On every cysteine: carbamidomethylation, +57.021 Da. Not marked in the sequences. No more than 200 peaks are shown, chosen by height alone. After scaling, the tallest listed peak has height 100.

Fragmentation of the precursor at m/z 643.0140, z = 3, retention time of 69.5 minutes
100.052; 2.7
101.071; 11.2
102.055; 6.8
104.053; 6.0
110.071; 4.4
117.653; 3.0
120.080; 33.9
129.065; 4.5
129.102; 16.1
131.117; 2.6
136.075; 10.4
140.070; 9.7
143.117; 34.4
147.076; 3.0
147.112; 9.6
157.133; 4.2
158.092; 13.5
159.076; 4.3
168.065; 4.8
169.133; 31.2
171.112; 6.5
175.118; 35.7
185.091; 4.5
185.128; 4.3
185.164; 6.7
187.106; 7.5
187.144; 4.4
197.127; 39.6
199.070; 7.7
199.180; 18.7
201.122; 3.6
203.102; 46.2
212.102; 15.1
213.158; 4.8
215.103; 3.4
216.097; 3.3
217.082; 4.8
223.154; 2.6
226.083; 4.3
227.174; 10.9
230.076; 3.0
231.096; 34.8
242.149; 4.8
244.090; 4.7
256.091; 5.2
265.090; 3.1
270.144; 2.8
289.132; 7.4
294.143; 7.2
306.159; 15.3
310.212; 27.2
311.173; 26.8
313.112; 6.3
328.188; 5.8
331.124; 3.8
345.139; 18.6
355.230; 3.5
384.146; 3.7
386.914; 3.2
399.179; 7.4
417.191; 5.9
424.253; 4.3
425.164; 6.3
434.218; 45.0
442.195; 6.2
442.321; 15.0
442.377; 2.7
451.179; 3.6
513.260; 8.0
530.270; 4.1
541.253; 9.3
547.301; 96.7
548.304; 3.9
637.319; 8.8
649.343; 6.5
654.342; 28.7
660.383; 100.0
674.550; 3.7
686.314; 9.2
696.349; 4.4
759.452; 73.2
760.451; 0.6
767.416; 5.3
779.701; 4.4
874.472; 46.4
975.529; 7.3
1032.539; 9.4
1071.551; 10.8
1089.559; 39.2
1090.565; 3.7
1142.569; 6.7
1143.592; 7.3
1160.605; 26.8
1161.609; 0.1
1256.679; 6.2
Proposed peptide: TENPVILAGGTDVLIQMR 99%
Modifications: none; Chemical formula: C83H143N23O27S; Intensity explained: 77%; Bond coverage: 15 of 17; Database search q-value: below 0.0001; Source protein: FAD-binding PCMH-type domain-containing protein (HMPREF9195_01261, A0AA87NS94); Protein positions: 23-40; Measured neutral mass: 1926.020 Da; Stretches of unproven order: T1-E2, V5-I6
Interpreted peaks: Q immonium (101.071), E immonium (102.055), M immonium (104.053), internal AG (129.065), internal LA-28 (157.133), y1-17 (158.092), internal GT (159.076), internal PV-28 (169.133), y1 (175.118), internal LA (185.128), internal VI-28 (185.164), internal DV-28 (187.106), internal PV (197.127), internal TD-18 (199.070), internal IL-28 (199.180), a2 (203.102), internal NP (212.102), internal VI (213.158), internal DV (215.103), internal GGT (216.097), internal TD (217.082), internal EN-18 (226.083), internal IL (227.174), b2 (231.096), internal IQ (242.149), internal EN (244.090), y2-17 (289.132), y2 (306.159), internal PVI (310.212), internal NPV (311.173), internal DVL (328.188), internal GGTD (331.124), b3 (345.139), internal LIQ (355.230), y3-17 (417.191), internal NPVI (424.253), b4-17 (425.164), y3 (434.218), b4 (442.195), y4-17 (530.270), y4 (547.301), y4 iso1 (548.304), b6-17 (637.319), b6 (654.342), y5 (660.383), y6 (759.452), y6 iso1 (760.451), y7 (874.472), y8 (975.529), y9 (1032.539), y10-18 (1071.551), y10 (1089.559), y10 iso1 (1090.565), y11 (1160.605), y11 iso1 (1161.609)

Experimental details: Sample conditions: material: cell pellet. Protease for the digest: trypsin. Instrument | Q Exactive.